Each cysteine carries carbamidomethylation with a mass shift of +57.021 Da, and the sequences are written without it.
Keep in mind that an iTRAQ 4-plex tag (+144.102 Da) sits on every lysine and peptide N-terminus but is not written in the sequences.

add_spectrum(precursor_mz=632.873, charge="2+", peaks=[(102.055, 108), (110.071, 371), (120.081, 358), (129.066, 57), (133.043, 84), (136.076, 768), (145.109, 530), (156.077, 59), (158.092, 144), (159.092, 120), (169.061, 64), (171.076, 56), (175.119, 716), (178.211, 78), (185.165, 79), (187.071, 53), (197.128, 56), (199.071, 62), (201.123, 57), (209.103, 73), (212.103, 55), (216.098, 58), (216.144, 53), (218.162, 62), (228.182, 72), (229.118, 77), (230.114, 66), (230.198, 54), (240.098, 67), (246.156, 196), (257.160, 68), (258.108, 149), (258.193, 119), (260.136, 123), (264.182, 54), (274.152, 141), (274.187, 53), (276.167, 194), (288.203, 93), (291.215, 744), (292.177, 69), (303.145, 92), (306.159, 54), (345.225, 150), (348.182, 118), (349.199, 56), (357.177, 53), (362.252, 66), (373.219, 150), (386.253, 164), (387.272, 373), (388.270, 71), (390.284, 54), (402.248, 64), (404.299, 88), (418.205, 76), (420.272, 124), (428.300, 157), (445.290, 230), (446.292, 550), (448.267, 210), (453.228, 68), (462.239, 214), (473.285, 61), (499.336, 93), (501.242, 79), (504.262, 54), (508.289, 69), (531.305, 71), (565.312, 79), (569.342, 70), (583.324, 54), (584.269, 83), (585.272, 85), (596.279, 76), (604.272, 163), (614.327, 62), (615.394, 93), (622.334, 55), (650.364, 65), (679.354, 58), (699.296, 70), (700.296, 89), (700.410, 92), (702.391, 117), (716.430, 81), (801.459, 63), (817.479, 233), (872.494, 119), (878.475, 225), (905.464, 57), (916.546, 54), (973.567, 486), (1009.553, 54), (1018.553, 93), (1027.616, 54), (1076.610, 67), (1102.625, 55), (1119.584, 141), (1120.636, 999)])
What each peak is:
175.119: y(1)
288.203: y(2)
387.272: y(3)
716.430: y(6)
817.479: y(7)
973.567: y(8)
292.177: b(1)
878.475: b(6)
158.092: y(1)-17
264.182: a(1)
120.081: imm F
145.109: cleaved tag
Rank 1: FRTTDIVIR
Estimated probability: 85%
Competing matches: anything else (confidence 15%)
Mods: only the fixed ones
Molecular formula: C54[13C]3H97N16[15N]O15
Theoretical neutral mass: 1263.7421 Da
Matched intensity: 24%
Cleavages seen: 6 of 8
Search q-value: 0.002
Protein: (E3-independent) E2 ubiquitin-conjugating enzyme UBE2O (Ube2o, Q6ZPJ3)
Protein positions: 648-656
Taxon: Mus musculus
Precursor neutral mass: 1263.731 Da
Residues the ladder does not order: T4-I6

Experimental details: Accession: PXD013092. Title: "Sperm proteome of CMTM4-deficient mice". Organism(s): Mus musculus. Experimental condition: material: sperm; itraq mix: Cmtm4 knockout and wild type. The proteins had been digested by trypsin. Instrument used: Q Exactive.